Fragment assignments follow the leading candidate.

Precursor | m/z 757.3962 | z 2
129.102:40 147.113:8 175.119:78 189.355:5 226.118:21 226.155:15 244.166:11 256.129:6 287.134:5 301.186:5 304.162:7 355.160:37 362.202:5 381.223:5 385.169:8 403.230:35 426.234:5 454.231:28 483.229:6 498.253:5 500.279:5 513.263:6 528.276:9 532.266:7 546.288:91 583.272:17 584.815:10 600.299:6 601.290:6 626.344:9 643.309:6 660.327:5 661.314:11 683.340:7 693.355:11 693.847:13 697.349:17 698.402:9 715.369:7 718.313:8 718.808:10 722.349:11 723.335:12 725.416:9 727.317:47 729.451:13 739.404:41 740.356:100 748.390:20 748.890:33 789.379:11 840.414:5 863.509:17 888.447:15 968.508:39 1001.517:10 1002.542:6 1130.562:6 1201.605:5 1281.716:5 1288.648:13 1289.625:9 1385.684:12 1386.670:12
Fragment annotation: {"y1+ +K": 147.113, "y4+ +GGT": 362.202, "y6+ +PS": 546.288, "y7+ +D": 661.314, "y8+ +Q": 789.379, "y9+ +V": 888.447, "y10+ +L": 1001.517, "y11+ +E": 1130.562, "y12+ +A": 1201.605, "y13+ +S": 1288.648, "y14+ +P": 1385.684, "y14++": 693.355, "b2+ +KP": 226.155, "b5+ +SAE": 513.263, "b6+ +L": 626.344, "b7+ +V": 725.416, "b9+ +QD": 968.508, "y1-H2O+": 129.102, "y6-H2O+": 528.276, "y7-H2O+": 643.309, "prec-H2O++": 748.390, "prec-NH3++": 748.890, "internal PSA": 256.129, "internal PSAE": 385.169, "internal PSAEL": 498.253}
ID: KPSAELVQDPSGGTK
How sure: 99%
Precursor error: -0.4 ppm | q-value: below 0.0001

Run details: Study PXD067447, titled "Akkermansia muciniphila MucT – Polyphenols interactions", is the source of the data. Sampled organism(s): Akkermansia muciniphila ATCC BAA-835. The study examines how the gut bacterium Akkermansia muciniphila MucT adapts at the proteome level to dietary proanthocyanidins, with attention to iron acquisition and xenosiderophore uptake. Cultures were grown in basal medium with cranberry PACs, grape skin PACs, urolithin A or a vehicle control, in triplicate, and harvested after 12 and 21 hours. Experimental condition: strain: MucT (ATCC BAA-835); material: cells; medium: basal medium; treatment: vehicle control; time: 12 h. Proteolytic enzyme: trypsin. Measured on Orbitrap Exploris 480 (HCD).